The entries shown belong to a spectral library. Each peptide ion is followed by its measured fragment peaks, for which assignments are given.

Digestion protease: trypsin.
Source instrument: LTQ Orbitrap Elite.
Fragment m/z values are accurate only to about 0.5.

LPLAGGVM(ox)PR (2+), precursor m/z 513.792
183.21 -> I=0.18 <a2>
211.18 -> I=0.43 <b2>
214.10 -> I=0.12
228.23 -> I=0.14
247.30 -> I=0.10
258.24 -> I=0.14
262.21 -> I=0.24
272.03 -> I=0.13
282.31 -> I=0.09
283.38 -> I=0.13
324.37 -> I=0.18 <b3>
339.36 -> I=0.14
344.23 -> I=0.09
367.32 -> I=0.23 <a4>
368.33 -> I=0.12
373.04 -> I=0.09
395.31 -> I=0.44 <b4>
396.41 -> I=0.29
419.29 -> I=0.16 <y3>
421.78 -> I=0.08
430.26 -> I=0.08
443.23 -> I=0.07
448.25 -> I=0.20
452.41 -> I=0.09 <b5>
454.58 -> I=0.09
457.36 -> I=0.19 <y9++>
461.90 -> I=0.10
465.92 -> I=0.09
468.31 -> I=0.16
469.26 -> I=0.12
481.32 -> I=0.16
495.51 -> I=0.39
496.43 -> I=0.49
497.54 -> I=0.10
505.08 -> I=0.20 <prec-H2O++>
506.11 -> I=0.08
519.25 -> I=0.10
561.54 -> I=0.22
562.56 -> I=0.11
575.36 -> I=0.16 <y5>
576.17 -> I=0.15
580.38 -> I=0.08 <a7>
608.32 -> I=0.15 <b7>
615.51 -> I=0.11
632.46 -> I=1.00 <y6>
633.42 -> I=0.46 <y6 13C>
648.40 -> I=0.17
654.55 -> I=0.14
669.49 -> I=0.07
699.37 -> I=0.08
703.49 -> I=0.44 <y7>
704.50 -> I=0.14 <y7 13C>
705.48 -> I=0.11
735.49 -> I=0.15
736.52 -> I=0.11
738.00 -> I=0.13
752.79 -> I=0.13
755.64 -> I=0.17 <b8>
816.53 -> I=0.58 <y8>
817.56 -> I=0.12 <y8 13C>
818.49 -> I=0.13
855.70 -> I=0.11
883.56 -> I=0.08
897.22 -> I=0.07
How sure: confident